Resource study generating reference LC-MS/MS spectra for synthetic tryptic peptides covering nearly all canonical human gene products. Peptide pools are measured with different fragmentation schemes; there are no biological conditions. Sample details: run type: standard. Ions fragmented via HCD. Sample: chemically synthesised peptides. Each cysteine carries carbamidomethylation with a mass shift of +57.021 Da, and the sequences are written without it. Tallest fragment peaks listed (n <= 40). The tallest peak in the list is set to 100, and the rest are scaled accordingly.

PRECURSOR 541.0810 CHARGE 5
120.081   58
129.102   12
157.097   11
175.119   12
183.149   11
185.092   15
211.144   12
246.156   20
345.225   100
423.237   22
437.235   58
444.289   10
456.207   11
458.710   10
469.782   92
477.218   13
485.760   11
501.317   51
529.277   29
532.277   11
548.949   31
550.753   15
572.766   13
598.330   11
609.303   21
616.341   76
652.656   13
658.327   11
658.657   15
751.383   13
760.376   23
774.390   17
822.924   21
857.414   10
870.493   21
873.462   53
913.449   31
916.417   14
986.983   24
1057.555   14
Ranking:
1. KFHEAFIPSPDGDRDIFIDGVVAR, high, 99%
Mods: none; Calculated mass: 2700.3660 Da; Bonds covered: 13 of 23; Order not shown by the fragments: K1-F6, D11-I16
Fragment ions:
120.081   58 <imm F>
129.102   12 <internal GV-CO>
157.097   11 <internal GV>
175.119   12 <y1>
183.149   11 <internal IP-CO>
185.092   15 <internal PS>
211.144   12 <internal IP>
246.156   20 <y2>
345.225   100 <y3>
423.237   22 <unassigned>
437.235   58 <b7++>
444.289   10 <y4>
456.207   11 <unassigned>
458.710   10 <unassigned>
469.782   92 <unassigned>
477.218   13 <unassigned>
485.760   11 <b8++>
501.317   51 <y5>
529.277   29 <b9++>
532.277   11 <unassigned>
548.949   31 <y15+++>
550.753   15 <unassigned>
572.766   13 <unassigned>
598.330   11 <y6-H2O>
609.303   21 <b16+++>
616.341   76 <y6>
652.656   13 <unassigned>
658.327   11 <b17+++>
658.657   15 <b17+++ isotope>
751.383   13 <unassigned>
760.376   23 <b6>
774.390   17 <y14++>
822.924   21 <y15++>
857.414   10 <unassigned>
870.493   21 <unassigned>
873.462   53 <b7>
913.449   31 <b16++>
916.417   14 <unassigned>
986.983   24 <b17++>
1057.555   14 <b9>